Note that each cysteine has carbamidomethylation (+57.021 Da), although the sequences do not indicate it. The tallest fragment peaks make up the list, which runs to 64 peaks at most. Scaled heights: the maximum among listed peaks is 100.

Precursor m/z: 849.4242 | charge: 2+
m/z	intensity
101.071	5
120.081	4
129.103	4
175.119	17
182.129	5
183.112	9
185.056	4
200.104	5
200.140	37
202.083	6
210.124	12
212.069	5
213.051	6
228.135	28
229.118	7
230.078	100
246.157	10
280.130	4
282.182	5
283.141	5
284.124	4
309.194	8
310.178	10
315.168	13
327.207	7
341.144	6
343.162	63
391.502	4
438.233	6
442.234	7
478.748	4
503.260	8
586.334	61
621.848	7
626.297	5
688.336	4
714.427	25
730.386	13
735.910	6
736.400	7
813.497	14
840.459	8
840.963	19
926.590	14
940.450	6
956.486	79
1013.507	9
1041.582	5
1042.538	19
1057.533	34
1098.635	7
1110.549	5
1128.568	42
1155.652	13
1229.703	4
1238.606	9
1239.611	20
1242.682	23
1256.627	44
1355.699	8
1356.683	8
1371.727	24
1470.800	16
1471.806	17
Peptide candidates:
1) DNLVQATPENIQEAR (almost certain, 99%)
Formula: C70H116N22O27; Monoisotopic mass: 1696.8380 Da; Explained intensity: 58%; Bond coverage: 10 of 14; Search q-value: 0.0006; Organism: Zalophus californianus; Precursor neutral mass: 1696.834 Da
What each peak is: b2 230.078, y8 956.486, b3 343.162, y11 1256.627, y10 1128.568, int. NL-CO 200.140, y9 1057.533, int. NL 228.135, y11-NH3 1239.611, y1 175.119, a3 315.168, y6 730.386, y2 246.157, y11-H2O 1238.606, y12 1355.699, y4 503.260, b4 442.234, int. PEN 341.144, b2-NH3 213.051, a2 202.083, b2-H2O 212.069, Imm-Q 101.071, y10-H2O 1110.549, int. QA 200.104, y8++ 478.748

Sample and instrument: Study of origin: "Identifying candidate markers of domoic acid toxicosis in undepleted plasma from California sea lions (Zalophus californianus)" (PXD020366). The sample comes from Zalophus californianus. Sample details: material: plasma, undepleted. The proteins underwent trypsin digestion. Note that the instrument was Orbitrap Fusion Lumos.